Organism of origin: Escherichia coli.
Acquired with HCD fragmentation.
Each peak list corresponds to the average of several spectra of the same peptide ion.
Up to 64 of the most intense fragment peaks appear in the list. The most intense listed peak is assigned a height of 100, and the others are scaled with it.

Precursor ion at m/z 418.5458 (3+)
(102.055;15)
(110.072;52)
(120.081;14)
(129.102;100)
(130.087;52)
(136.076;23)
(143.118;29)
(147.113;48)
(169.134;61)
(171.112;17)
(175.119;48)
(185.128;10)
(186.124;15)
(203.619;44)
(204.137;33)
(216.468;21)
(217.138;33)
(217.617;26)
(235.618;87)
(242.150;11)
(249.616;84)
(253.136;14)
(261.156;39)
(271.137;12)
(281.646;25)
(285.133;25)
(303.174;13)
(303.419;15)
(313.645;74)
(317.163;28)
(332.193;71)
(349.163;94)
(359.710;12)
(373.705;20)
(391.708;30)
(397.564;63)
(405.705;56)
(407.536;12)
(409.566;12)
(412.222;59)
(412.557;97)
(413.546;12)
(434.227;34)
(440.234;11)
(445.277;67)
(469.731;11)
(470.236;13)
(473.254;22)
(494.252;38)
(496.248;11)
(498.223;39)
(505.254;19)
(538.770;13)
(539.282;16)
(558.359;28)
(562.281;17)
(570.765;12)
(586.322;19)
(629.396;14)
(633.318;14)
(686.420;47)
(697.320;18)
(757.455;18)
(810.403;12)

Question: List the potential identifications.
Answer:
#1 LMATM(+15.99)KEASAGK (good)

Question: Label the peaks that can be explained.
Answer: 102.055 = immonium E; 129.102 = y1-H2O; 130.087 = y1-NH3; 147.113 = y1; 186.124 = y2-H2O; 204.137 = y2; 217.138 = a2; 281.646 = y6++; 469.731 = y9++; 473.254 = y10-CH4SO++; 496.248 = y10-H2O++; 505.254 = y10++; 538.770 = y11-CH4SO++; 562.281 = y6; 570.765 = y11++